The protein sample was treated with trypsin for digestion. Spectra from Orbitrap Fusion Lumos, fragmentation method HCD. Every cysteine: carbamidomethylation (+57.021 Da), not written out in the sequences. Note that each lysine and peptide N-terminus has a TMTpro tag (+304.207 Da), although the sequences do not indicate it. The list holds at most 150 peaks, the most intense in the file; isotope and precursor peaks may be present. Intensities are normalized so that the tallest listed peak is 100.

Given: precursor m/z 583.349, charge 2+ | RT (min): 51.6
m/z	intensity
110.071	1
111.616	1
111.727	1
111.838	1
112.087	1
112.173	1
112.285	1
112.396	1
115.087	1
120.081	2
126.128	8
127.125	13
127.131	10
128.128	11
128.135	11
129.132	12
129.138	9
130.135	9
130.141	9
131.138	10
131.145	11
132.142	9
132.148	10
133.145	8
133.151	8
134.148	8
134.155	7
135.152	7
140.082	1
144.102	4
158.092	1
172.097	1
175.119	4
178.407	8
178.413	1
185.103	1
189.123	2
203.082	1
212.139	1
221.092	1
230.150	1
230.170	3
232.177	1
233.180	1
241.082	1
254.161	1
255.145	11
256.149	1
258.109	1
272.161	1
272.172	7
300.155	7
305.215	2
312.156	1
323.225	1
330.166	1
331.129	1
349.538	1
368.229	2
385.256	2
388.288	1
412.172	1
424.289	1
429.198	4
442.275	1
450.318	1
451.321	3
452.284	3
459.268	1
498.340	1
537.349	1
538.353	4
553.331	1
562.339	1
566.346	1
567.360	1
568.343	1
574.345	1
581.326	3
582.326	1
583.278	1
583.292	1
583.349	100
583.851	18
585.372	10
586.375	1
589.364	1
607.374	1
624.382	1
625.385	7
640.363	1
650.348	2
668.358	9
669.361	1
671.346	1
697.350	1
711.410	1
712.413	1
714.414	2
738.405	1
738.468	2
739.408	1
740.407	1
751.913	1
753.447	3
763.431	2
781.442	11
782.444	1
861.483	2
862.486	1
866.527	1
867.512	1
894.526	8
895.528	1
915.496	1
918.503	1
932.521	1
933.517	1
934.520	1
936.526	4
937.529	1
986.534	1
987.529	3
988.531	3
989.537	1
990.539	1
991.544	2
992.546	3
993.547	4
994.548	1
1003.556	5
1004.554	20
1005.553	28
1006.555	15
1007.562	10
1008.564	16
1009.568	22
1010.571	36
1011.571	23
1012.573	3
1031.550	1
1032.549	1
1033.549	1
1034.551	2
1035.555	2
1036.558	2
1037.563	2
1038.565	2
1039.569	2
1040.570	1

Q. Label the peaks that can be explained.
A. imm(R-NH3) (112.087), imm(F) (120.081), reporter (126.128), reporter (127.125), reporter (127.131), reporter (128.128), reporter (128.135), reporter (129.132), reporter (129.138), reporter (130.135), reporter (130.141), reporter (131.138), reporter (131.145), reporter (132.142), reporter (132.148), reporter (133.145), reporter (133.151), reporter (134.148), reporter (134.155), reporter (135.152), y1-NH3 (158.092), y1 (175.119), y2-H2O (254.161), y2-NH3 (255.145), y2-NH3 iso1 (256.149), y2 (272.172), intact tag (305.215), int(ESI-H2O) (312.156), int(ESI) (330.166), y3-NH3 (368.229), y3 (385.256), a1 (424.289), b1 (452.284), y4 (498.340), a2 (553.331), y5-H2O (567.360), y5-NH3 (568.343), prec-H2O++ (574.345), b2 (581.326), b2 iso1 (582.326), prec++ (583.349), prec++ iso1 (583.851), y5 (585.372), y5 iso1 (586.375), a3 (640.363), b3-H2O (650.348), b3 (668.358), b3 iso1 (669.361), y6 (714.414), a4 (753.447), b4-H2O (763.431), b4 (781.442), b4 iso1 (782.444), a5 (866.527), b5 (894.526), b5 iso1 (895.528)

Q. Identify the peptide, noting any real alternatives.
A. FESILPR
Confidence in the match: 0.99

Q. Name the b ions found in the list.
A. b1, b2, b3, b4 and b5.

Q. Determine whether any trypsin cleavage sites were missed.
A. Count: 0.

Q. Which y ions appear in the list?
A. y1, y2, y3, y4, y5 and y6.

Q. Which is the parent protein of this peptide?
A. ATP-dependent RNA helicase A (DHX9, Q08211), residues 475 to 481.